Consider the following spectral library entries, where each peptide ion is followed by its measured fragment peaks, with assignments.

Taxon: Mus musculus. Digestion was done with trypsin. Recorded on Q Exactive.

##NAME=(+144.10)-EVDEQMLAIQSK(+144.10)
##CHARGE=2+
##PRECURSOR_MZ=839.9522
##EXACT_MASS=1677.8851
m/z,intensity,annotation
110.07,7.6,
120.08,7.0,
136.08,14.6,
143.13,5.6,
145.11,16.3,intact tag
171.12,42.5,
174.13,12.0,
175.12,14.5,
202.13,40.6,
217.08,7.9,
228.13,4.8,
229.12,8.5,
233.13,10.8,
234.15,8.5,
261.12,16.6,
274.15,10.8,b_1
291.21,33.3,y_1
312.15,7.6,
337.20,48.0,
348.15,9.8,
348.19,5.7,
356.16,11.3,
365.19,100.0,
373.22,5.3,b_2
378.25,40.4,y_2
408.19,15.5,
435.27,4.8,
450.28,27.7,
458.24,6.0,
477.29,4.4,
478.24,10.5,
478.28,31.4,
479.29,92.0,
488.25,22.3,b_3
488.32,5.2,
495.22,5.8,
547.30,33.7,
554.23,5.5,
559.28,10.4,
559.36,7.2,
565.31,19.3,
572.24,5.6,
576.31,5.0,
594.32,56.5,
617.29,15.6,b_4
634.32,6.0,
674.36,5.9,
696.42,6.5,
707.41,15.0,
745.35,30.1,b_5
753.44,15.8,
775.40,4.4,
825.42,8.1,
854.47,9.6,
864.47,5.0,
876.39,16.2,b_6
881.50,6.8,
978.51,4.8,
995.54,20.5,
1017.54,4.5,
1108.62,6.3,
1114.58,10.4,
1201.61,5.6,
1209.67,5.3,
$$$$
Confidence: 0.95

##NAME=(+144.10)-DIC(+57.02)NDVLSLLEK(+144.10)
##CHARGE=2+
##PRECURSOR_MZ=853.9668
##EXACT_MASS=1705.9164
m/z,intensity,annotation
120.08,3.0,
133.04,3.2,immonium C(cam)
136.08,2.5,
145.11,12.7,intact tag
173.13,2.8,int(LS-CO)
175.12,4.4,
188.15,22.2,
201.12,6.3,int(LS)
228.18,6.1,
230.08,3.6,int(ND)
246.19,4.0,
259.13,2.8,
260.14,100.0,b_1
274.12,3.8,int(IC(+57.02))
275.08,5.1,int(C(+57.02)N)
282.18,2.8,
291.21,72.4,y_1
296.20,5.0,int(LSL-H2O)
314.21,3.3,int(LSL)
329.14,5.9,int(NDV)
345.23,19.3,a_2
373.08,2.8,
373.22,26.7,b_2
390.11,18.2,int(C(+57.02)ND)
397.21,3.1,
402.25,17.7,y_2-H2O
420.26,43.3,y_2
442.24,18.2,
444.15,3.0,
460.25,2.4,
461.18,3.2,
489.18,6.6,int(C(+57.02)NDV)
503.19,3.3,int(IC(+57.02)ND)
505.26,11.6,a_3
533.25,15.4,b_3
533.34,40.5,y_3
556.29,4.6,
618.22,2.6,
619.30,3.1,a_4
646.43,17.1,y_4
647.29,15.8,b_4
648.28,3.9,
715.45,4.5,y_5-H2O
717.29,2.7,
733.46,34.0,y_5
744.31,2.6,b_5-H2O
745.29,7.8,b_5-NH3
761.32,3.5,
762.32,96.1,b_5
828.53,2.5,y_6-H2O
833.39,6.0,a_6
844.36,2.8,b_6-NH3
845.46,2.7,prec-NH3++
846.54,23.4,y_6
861.39,31.5,b_6
945.61,11.1,y_7
974.47,10.2,b_7
1043.50,12.2,b_8-H2O
1060.64,4.8,y_8
1061.50,4.6,b_8
1156.57,2.6,b_9-H2O
1174.69,4.5,y_9
1334.71,4.5,y_10
1562.82,3.6,
$$$$
Confidence: 0.99

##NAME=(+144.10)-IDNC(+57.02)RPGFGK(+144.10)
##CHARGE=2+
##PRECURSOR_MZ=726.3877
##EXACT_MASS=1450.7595
m/z,intensity,annotation
110.07,4.7,
145.11,49.8,intact tag
149.61,5.6,
149.62,9.3,
149.64,7.7,
149.65,5.0,
175.12,11.7,
228.18,8.2,
230.20,6.9,a_1
258.19,10.5,b_1
291.21,26.5,y_1
300.11,5.2,
348.24,34.0,y_2
373.22,23.5,b_2
377.18,4.7,
431.18,6.4,int(NC(+57.02)R)
457.14,10.7,
459.27,6.1,a_3
487.27,12.2,b_3
495.30,16.6,y_3
505.28,7.3,
531.77,6.8,y_8-NH3++
540.28,42.8,y_8++
546.21,6.0,int(DNC(+57.02)R)
552.33,17.9,y_4
556.28,4.7,
590.29,10.4,
597.79,5.5,y_9++
619.30,6.8,a_4
631.37,8.3,
647.29,8.8,b_4
648.38,5.3,
649.38,100.0,y_5
664.32,12.9,
666.33,8.8,
680.88,3.8,
692.37,12.4,
696.37,5.0,
705.38,4.3,
717.38,6.0,prec-H2O++
717.88,22.8,prec-NH3++
761.37,8.4,
768.41,7.7,
775.40,5.4,a_5
786.37,15.2,b_5-NH3
788.45,8.5,y_6-NH3
803.40,14.2,b_5
805.48,6.1,y_6
807.36,15.5,
922.39,6.4,
935.45,20.0,
965.51,9.0,y_7
1035.47,7.4,
1062.53,12.0,y_8-NH3
1076.55,5.6,
1079.55,38.0,y_8
1161.56,5.0,b_9
1177.56,13.2,y_9-NH3
1179.57,30.9,
1194.58,34.9,y_9
1289.65,4.1,
1290.64,13.4,
1307.66,86.6,
1319.64,5.2,
$$$$
Confidence: 0.99

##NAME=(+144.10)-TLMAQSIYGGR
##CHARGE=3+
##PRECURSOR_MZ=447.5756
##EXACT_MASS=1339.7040
m/z,intensity,annotation
102.06,16.6,
110.07,56.2,
120.08,84.0,
136.08,88.4,immonium Y
145.11,58.8,intact tag
149.02,10.7,
149.04,27.1,
151.04,10.6,
158.09,29.5,y_1-NH3
161.10,10.9,
162.13,11.2,
163.12,16.5,
165.05,16.3,
173.13,11.4,
175.12,91.9,y_1
182.08,16.7,
207.11,24.1,
246.16,13.2,b_1
272.14,12.3,y_3-NH3
273.17,18.3,
289.16,29.0,y_3
291.21,94.0,
292.18,19.3,
301.20,11.9,
315.21,12.3,
326.98,18.0,
329.19,14.1,
341.02,22.7,
343.02,100.0,
348.24,25.3,
359.03,20.8,
359.24,26.3,b_2
361.03,89.2,
361.18,59.3,
400.27,19.1,
405.26,26.3,
420.23,31.7,
428.26,20.2,
438.28,41.5,
444.26,33.1,
452.23,42.8,y_4
459.18,10.7,
462.29,13.7,a_3
472.27,15.5,b_3-H2O
476.21,45.4,
487.30,15.4,
490.28,23.7,b_3
493.25,15.4,
497.28,41.2,
499.30,10.2,
515.29,43.4,
525.32,14.5,
535.34,23.9,
543.33,12.7,
561.32,18.5,b_4
581.32,10.5,
586.32,10.2,
587.32,18.2,
602.36,22.7,
624.28,12.1,
646.32,12.6,
652.34,12.9,y_6
699.41,12.5,
749.43,39.1,
$$$$
Confidence: 0.99

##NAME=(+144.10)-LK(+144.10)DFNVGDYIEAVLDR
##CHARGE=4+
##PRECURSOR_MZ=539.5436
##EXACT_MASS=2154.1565
m/z,intensity,annotation
102.06,8.5,immonium E
110.07,21.0,
120.08,84.3,immonium F
136.08,57.4,immonium Y
145.11,15.9,intact tag
159.09,13.6,
175.12,28.4,y_1
183.11,5.1,
183.15,7.7,
197.13,6.1,
211.14,5.6,
221.13,5.2,
226.12,5.4,
238.08,5.0,
245.08,5.4,
255.11,16.8,
258.19,8.5,b_1
267.15,9.4,
283.10,38.2,
290.15,6.4,y_2
291.21,73.1,
299.13,9.3,
309.12,17.7,
309.16,13.1,
323.21,5.1,b_3++
327.13,100.0,
327.17,5.7,
362.25,7.8,
373.74,10.5,
396.55,8.6,
403.23,18.9,y_3
404.30,6.4,
426.22,7.4,
433.27,5.8,
438.28,29.2,
440.21,7.3,
443.23,5.7,
447.27,17.2,
453.77,23.2,b_5++
460.27,27.8,
475.25,5.0,
482.79,10.2,
495.30,7.6,
502.30,12.4,y_4
503.30,15.9,b_6++
509.32,11.6,
521.32,6.8,
573.34,20.1,y_5
588.32,7.7,
589.33,77.7,b_8++
593.83,8.5,
594.33,13.2,
645.42,5.9,b_3
656.39,33.9,
670.86,8.5,b_9++
684.37,5.7,y_6-H2O
702.38,24.8,y_6
744.42,5.4,
747.41,6.1,
768.44,7.2,
791.46,7.1,
819.46,12.7,
906.53,5.6,b_5
1177.64,9.2,b_8
$$$$
Confidence: 0.99

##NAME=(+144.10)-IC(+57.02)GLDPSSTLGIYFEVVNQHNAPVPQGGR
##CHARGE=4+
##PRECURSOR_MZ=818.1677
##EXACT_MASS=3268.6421
m/z,intensity,annotation
101.07,3.5,immonium Q
110.07,9.4,immonium H
120.08,15.7,immonium F
136.08,22.4,immonium Y
145.11,11.4,intact tag
159.09,9.8,
163.12,3.2,
175.12,11.2,y_1
201.12,3.5,
246.16,6.1,
258.19,4.5,b_1
277.12,7.3,
283.14,7.4,
289.16,3.6,y_3
291.21,13.0,
297.15,3.8,
311.14,5.1,
327.12,9.2,
329.23,5.7,
348.24,4.6,
375.20,7.5,
400.71,3.8,
404.30,3.2,
440.18,4.7,int(YFE)
444.22,5.5,
475.25,5.3,b_3
497.25,4.2,y_5-NH3
501.24,6.7,
514.27,21.2,y_5
529.35,3.3,
535.23,7.4,
541.76,6.2,
560.34,3.2,a_4
588.33,10.1,b_4
591.36,4.2,
592.25,63.0,
657.40,4.3,
662.40,4.0,
677.34,49.7,
703.36,57.4,b_5
705.34,100.0,
710.40,17.9,y_7
719.42,5.7,
781.43,7.6,y_8
790.42,8.1,
849.46,3.2,
868.53,5.2,
869.43,4.0,b_7-H2O
872.50,10.6,
887.44,5.3,b_7
895.47,10.2,y_9
945.45,4.1,
956.46,5.9,
971.57,5.9,
1006.52,10.2,
1032.54,10.0,y_10
1039.50,3.4,
1052.67,4.6,
1057.51,6.1,b_9-H2O
1063.06,4.8,
1119.61,8.4,
1155.12,4.0,
1274.63,7.1,y_12
1373.70,4.4,y_13
$$$$
Confidence: 0.99